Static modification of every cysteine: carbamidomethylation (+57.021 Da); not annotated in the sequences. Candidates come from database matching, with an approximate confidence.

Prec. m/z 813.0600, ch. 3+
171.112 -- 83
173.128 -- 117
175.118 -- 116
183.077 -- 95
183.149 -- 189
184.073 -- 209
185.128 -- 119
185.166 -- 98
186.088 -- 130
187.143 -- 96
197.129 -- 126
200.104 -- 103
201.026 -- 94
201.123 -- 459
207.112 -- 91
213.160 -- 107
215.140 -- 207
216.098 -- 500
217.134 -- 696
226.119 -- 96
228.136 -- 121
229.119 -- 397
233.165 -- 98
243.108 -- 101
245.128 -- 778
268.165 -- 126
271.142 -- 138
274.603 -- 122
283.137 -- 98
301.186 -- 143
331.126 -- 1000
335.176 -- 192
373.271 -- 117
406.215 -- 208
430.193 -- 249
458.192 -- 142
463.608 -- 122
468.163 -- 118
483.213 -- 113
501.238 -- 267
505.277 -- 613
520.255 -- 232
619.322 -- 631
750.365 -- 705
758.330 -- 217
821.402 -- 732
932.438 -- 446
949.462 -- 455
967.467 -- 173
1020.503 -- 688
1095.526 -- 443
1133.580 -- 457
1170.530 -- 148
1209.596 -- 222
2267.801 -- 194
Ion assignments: 171.112: int. VA; 173.128: int. TV-CO; 185.128: int. LA; 185.166: int. VL-CO; 186.088: int. NA; 200.104: int. AQ; 201.123: int. TV; 213.160: int. VL; 216.098: b2; 228.136: int. VAG; 243.108: int. NAG; 271.142: int. AQA; 331.126: b3; 335.176: y3; 406.215: y4; 430.193: b4; 520.255: y5; 619.322: y6; 750.365: y7; 821.402: y8; 932.438: y9-NH3; 949.462: y9; 1020.503: y10; 1133.580: y11
Suggested sequence: TNDVAGDGTTTATVLAQAMVNAGMK [very strong, 99%]
PTMs: none | Calculated mass: 2436.1625 Da | Share of listed intensity explained: 55% | Backbone bonds with an ion: 12 of 24 | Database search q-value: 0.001 | Measured neutral mass: 2436.158 Da | Residues whose order the peaks leave open: T1-N2, A5-V14, G23-K25

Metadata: Cleaved with trypsin. MS used: Q Exactive.